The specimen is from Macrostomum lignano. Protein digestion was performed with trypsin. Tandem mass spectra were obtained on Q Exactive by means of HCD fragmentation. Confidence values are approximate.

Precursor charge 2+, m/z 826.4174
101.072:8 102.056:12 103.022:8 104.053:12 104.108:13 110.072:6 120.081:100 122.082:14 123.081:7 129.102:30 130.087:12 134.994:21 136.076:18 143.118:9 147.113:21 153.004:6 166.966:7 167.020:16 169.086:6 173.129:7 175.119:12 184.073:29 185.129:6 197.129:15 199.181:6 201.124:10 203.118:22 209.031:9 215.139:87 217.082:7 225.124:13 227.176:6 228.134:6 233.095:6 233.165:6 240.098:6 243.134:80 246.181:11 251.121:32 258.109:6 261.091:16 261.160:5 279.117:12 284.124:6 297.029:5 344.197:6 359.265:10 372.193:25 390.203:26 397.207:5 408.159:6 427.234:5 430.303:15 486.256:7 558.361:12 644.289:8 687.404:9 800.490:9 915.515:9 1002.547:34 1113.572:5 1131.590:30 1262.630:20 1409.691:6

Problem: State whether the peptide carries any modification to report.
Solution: The answer is no.

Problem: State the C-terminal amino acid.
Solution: K, that is, lysine.

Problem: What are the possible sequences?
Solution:
* ELFMESDLEQALVK (0.99)

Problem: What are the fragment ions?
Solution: 147.113 = y1 | 246.181 = y2 | 359.265 = y3 | 430.303 = y4 | 558.361 = y5 | 687.404 = y6 | 800.490 = y7 | 915.515 = y8 | 1002.547 = y9 | 1131.590 = y10 | 1262.630 = y11 | 1409.691 = y12 | 243.134 = b2 | 390.203 = b3 | 129.102 = y1-H2O | 130.087 = y1-NH3 | 1113.572 = y10-H2O | 225.124 = b2-H2O | 372.193 = b3-H2O | 102.056 = a1 | 215.139 = a2 | 185.129 = internal AL | 217.082 = internal ES | 233.095 = internal ME-CO | 233.165 = internal LF-CO | 240.098 = internal EQ-H2O | 251.121 = internal FM-CO | 258.109 = internal EQ | 261.091 = internal ME | 261.160 = internal LF | 279.117 = internal FM | 408.159 = internal FME | 101.072 = Q immonium | 104.053 = M immonium | 120.081 = F immonium

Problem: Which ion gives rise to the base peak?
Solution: The ion at m/z 120.081 is F immonium, corresponding to the immonium ion of phenylalanine.

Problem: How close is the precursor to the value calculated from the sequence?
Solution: We calculate m/z 826.4160, so the error is +1.7 ppm.

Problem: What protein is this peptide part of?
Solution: G_PROTEIN_RECEP_F1_2 domain-containing protein (A0A1I8ISF1), residues 25 to 38; number of other genes with the same peptide: 4.